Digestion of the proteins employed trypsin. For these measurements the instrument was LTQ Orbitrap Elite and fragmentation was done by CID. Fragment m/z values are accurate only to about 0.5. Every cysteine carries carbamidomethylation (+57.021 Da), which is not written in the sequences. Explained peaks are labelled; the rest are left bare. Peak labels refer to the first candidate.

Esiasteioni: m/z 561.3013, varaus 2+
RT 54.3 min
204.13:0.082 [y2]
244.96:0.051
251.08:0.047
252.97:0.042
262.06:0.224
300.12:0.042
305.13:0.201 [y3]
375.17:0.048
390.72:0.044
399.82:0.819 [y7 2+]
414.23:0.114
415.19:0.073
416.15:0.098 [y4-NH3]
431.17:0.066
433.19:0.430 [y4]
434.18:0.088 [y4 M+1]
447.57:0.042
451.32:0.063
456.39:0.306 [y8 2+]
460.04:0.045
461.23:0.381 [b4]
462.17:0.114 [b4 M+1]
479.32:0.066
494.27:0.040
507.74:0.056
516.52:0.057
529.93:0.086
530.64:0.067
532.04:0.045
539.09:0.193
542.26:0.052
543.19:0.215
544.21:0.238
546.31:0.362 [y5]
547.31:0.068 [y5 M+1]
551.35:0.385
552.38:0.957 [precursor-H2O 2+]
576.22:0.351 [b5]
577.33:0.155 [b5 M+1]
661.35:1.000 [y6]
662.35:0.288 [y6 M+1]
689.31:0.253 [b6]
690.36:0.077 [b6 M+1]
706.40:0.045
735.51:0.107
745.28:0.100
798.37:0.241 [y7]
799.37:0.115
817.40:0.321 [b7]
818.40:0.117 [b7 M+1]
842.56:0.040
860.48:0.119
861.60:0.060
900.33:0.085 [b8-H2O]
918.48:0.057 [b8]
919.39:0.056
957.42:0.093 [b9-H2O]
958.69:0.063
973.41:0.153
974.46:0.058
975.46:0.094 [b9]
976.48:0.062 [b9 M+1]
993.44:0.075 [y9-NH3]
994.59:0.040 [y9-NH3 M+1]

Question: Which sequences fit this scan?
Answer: (-17.03)-QVLHDIQTGK (confidence 0.99)